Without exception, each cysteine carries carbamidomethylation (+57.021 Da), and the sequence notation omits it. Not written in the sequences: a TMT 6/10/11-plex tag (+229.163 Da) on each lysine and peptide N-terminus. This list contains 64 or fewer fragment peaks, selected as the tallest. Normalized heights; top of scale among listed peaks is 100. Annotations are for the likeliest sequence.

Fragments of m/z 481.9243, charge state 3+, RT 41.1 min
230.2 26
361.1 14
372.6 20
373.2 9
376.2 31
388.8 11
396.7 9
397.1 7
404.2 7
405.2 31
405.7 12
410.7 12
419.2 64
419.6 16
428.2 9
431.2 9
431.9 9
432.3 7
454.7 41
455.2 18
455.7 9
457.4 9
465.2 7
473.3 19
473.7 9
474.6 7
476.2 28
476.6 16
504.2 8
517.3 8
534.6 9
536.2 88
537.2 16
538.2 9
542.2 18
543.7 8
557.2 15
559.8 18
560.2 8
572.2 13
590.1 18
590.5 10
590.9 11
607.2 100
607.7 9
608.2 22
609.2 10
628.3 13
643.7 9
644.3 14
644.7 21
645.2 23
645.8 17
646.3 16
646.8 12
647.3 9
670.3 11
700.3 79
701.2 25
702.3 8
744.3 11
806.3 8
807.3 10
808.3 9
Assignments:
y1 +K 376.2
y2 +C 536.2
y3 +A 607.2
y4 +H 744.3
y4(2+) 372.6
y7(2+) +PNQ 542.2
b1 +M 361.1
b3 +PN 572.2
b4 +Q 700.3
b5(2+) +H 419.2
b6(2+) +A 454.7
b7(2+) +C 534.6
p-H2O(3+) 476.2
y2+i 537.2
b4+i 701.2
Best candidate: MPNQHACK
Chance of being right: 0.99
Monoisotopic mass: 1442.7528 Da; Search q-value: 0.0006; Residues whose order the peaks leave open: P2-N3

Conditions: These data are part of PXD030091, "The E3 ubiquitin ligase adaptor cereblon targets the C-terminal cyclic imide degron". The study covers Homo sapiens and Bos taurus. The study maps C-terminal cyclic imide post-translational modifications in proteins and tests whether the E3 ligase adaptor cereblon recognises them as degrons. Proteomes of tissues (red blood cells, bovine lens) and human cell lines were profiled by TMT-labelled quantitative proteomics to see how cereblon regulates these modifications globally. Conditions of this sample: strain: MM.1S; material: cells. Peptides were produced with trypsin as the protease. Mass spectrometer: Orbitrap Fusion Lumos. Fragmentation method: CID. Fragment masses are of low resolution, good to about 0.5 m/z.